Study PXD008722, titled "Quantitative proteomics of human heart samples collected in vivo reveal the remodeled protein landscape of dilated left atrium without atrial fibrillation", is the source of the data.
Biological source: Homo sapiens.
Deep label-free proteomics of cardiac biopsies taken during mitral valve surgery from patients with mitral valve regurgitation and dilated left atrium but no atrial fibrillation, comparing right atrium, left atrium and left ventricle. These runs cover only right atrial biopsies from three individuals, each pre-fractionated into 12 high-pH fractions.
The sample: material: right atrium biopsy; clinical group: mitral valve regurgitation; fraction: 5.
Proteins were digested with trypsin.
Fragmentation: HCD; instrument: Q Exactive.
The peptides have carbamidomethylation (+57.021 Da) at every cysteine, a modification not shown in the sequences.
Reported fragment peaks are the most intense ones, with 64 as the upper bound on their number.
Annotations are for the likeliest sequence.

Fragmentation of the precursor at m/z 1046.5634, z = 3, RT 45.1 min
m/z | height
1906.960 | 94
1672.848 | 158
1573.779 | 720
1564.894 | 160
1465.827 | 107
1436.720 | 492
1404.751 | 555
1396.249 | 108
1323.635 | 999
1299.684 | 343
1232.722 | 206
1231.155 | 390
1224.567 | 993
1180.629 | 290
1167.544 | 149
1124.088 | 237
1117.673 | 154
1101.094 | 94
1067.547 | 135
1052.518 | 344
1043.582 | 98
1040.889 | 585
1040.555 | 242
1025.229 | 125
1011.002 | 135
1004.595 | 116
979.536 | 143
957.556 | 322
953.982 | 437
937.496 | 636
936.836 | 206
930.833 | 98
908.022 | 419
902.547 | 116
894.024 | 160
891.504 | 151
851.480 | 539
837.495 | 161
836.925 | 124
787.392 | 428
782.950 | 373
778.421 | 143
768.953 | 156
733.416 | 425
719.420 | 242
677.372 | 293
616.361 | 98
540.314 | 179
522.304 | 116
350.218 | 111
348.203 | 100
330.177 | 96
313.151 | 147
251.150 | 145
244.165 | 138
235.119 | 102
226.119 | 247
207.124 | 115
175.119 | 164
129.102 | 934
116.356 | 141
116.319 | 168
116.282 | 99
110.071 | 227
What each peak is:
ion	m/z
y1 +R	175.119
y4 +AYI	522.304
y8	937.496
y9 +D	1052.518
y10 +D	1167.544
y11 +G	1224.567
y12 +V	1323.635
y13 +L	1436.720
y14 +H	1573.779
y14++	787.392
y15 +V	1672.848
y15++	836.925
y17 +PH	1906.960
y17++	953.982
y18++ +N	1011.002
y19++ +L	1067.547
y20++ +I	1124.088
y21++ +I	1180.629
y22++ +T	1231.155
y23++ +H	1299.684
y25++ +PI	1404.751
y25+++	936.836
y26+++ +K	979.536
b3 +SNK	330.177
b5 +PI	540.314
b6 +H	677.372
b7 +T	778.421
b8 +I	891.504
b9 +I	1004.595
b10 +L	1117.673
b11++ +N	616.361
b13 +PH	1465.827
b13++	733.416
b14 +V	1564.894
b14++	782.950
b15++ +H	851.480
b16++ +L	908.022
b17++ +V	957.556
b19++ +GD	1043.582
b20++ +D	1101.094
y25-NH3++	1396.249
b3-NH3	313.151
prec-H2O+++	1040.555
prec-NH3+++	1040.889
internal-PH-CO	207.124
internal-PH	235.119
internal-IH	251.150
internal-PIH	348.203
internal-VHL	350.218
imm(H)	110.071
Candidate: SNKPIHTIILNPHVHLVGDDAACIAYIR
Match probability: 0.99
Lower-ranked matches: none close
Mods: only the fixed ones; Formula: C140H225N41O39S; Calculated monoisotopic mass: 3136.6604 Da; Mass error: +2.5 ppm; Matched intensity: 82%; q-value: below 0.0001; Order taken from the database: S1-N2, P4-I5, P12-H13, A21-I24, A25-I27